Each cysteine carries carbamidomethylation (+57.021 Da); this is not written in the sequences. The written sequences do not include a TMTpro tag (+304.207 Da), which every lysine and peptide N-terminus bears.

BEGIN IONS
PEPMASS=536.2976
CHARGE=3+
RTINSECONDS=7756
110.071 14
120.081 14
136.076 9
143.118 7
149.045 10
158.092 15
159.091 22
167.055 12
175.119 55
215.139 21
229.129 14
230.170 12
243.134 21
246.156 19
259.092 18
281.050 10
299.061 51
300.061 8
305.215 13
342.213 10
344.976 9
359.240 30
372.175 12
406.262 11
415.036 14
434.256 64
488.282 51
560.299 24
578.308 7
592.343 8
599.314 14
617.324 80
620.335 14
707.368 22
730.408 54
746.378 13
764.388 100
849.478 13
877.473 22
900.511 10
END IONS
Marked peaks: y1-NH3 = 158.092, immonium W = 159.091, y1 = 175.119, internal LE-CO = 215.139, y2-NH3 = 229.129, internal LE = 243.134, y2 = 246.156, internal EE = 259.092, tag ion = 305.215, y3-NH3 = 342.213, y3 = 359.240, internal LEE = 372.175, a1 = 406.262, b1 = 434.256, y4 = 488.282, y10-H2O++ = 578.308, a2 = 592.343, y5-H2O = 599.314, y5 = 617.324, b2 = 620.335, b3 = 707.368, y6 = 730.408, b4-H2O = 746.378, b4 = 764.388, a5 = 849.478, b5 = 877.473, y8 = 900.511
Candidate: EWSGLLEELAR [0.99]
Modifications: only the fixed ones
Monoisotopic mass: 1605.8687 Da
Precursor mass error: +1.4 ppm
Intensity explained: 79%
Organism: Homo sapiens

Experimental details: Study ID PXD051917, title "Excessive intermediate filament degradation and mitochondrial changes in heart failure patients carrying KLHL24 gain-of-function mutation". Source species: Homo sapiens. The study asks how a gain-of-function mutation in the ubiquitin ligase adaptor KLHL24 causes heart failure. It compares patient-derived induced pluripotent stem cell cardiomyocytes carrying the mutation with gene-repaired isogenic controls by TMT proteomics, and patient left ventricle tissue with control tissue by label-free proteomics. Enzyme: trypsin. MS2 spectra: HCD, acquired on Orbitrap Exploris 480.